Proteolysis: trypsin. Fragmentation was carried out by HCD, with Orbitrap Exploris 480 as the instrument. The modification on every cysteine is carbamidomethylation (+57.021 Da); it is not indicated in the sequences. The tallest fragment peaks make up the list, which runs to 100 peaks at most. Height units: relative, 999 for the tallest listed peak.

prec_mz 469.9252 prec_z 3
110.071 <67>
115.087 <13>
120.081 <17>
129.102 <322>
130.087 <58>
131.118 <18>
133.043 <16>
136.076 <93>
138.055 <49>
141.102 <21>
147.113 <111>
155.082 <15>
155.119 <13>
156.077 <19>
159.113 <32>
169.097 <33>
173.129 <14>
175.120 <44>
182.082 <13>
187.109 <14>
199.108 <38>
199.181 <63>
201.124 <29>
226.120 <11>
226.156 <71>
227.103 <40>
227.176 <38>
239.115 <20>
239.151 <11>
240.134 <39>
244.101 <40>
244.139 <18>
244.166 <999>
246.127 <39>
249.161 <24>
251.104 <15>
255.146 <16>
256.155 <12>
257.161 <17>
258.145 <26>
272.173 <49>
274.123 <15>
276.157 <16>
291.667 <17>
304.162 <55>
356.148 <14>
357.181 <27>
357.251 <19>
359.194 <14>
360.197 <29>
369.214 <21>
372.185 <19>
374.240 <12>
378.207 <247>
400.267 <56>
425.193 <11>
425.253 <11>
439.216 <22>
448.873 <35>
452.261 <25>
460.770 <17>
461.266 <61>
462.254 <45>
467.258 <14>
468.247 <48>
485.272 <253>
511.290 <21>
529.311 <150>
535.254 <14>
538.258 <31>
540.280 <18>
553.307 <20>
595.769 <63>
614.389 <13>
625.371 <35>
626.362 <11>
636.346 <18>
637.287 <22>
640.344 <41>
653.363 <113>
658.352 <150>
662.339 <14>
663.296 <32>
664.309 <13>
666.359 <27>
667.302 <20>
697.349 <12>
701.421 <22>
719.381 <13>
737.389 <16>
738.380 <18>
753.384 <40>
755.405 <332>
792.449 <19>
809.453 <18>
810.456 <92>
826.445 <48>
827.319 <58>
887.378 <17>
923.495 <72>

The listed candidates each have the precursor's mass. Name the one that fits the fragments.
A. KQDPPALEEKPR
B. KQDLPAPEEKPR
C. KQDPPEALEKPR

Option B. Matching b and y ions: 8 for A, 16 for B and 7 for C.

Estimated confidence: high
Annotated peaks:
ion	m/z
y(6)	755.41
b(4)	485.27
y(6) 2+	378.21
y(5)	658.35
y(4)	529.31
b(6)	653.36
y(8)	923.50
y(3)	400.27
y(2)	272.17
b(4)-NH3	468.25
y(7)	826.45
y(8) 2+	462.25
y(1)	175.12
y(11) 2+	640.34
b(2)-NH3	240.13
a(6)	625.37
b(3)	372.19
y(6)-NH3	738.38
b(5) 2+	291.67
b(2)	257.16
b(2)-H2O 2+	120.08
y(6)-H2O	737.39
y(2)-NH3	255.15
internal PEE	356.15
b(4)-H2O	467.26
y(4)-H2O 2+	256.16
b(2)-H2O	239.15